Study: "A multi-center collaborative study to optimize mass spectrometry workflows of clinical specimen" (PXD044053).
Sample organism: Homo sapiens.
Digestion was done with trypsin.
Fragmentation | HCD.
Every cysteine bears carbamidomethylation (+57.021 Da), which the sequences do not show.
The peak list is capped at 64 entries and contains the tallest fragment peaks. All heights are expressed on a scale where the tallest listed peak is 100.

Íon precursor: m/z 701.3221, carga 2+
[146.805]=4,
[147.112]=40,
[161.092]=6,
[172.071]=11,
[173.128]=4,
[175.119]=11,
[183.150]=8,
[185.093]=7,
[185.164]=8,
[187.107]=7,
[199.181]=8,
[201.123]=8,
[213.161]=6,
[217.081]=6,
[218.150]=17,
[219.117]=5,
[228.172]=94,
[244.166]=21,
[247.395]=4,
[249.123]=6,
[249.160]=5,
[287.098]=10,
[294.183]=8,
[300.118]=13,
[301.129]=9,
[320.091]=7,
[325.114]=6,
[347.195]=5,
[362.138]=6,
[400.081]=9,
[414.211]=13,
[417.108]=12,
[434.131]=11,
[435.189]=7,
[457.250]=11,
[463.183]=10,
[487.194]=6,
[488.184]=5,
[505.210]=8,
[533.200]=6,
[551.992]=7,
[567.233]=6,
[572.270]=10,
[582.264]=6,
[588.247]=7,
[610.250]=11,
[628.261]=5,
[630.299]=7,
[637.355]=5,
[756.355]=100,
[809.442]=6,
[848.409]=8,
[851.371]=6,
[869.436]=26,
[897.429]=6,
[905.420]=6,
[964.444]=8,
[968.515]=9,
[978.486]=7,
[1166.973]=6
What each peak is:
- 147.112: y1 +K
- 294.183: y2 +F
- 457.250: y3 +Y
- 572.270: y4 +D
- 756.355: y6 +PS
- 869.436: y7 +I
- 968.515: y8 +V
- 172.071: b2 +NG
- 287.098: b3 +D
- 434.131: b4 +M[Oxidation]
- 533.200: b5 +V
- 417.108: b4-NH3
- 300.118: PSD internal
- 320.091: GDM[Oxidation] internal
- 362.138: DM[Oxidation]V internal
- 463.183: PSDY internal
- 610.250: PSDYF internal
Hits:
* NGDM[Oxidation]VIPSDYFK	secure, 99%
Formula: C62H92N14O21S | Calculated mass: 1400.6282 Da | Matched intensity: 43% | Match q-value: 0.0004 | Protein match: Neogenin (NEO1, Q92859) | Residues: 377-388 | Neutral mass: 1400.630 Da | Order taken from the database: N1-G2, P7-S8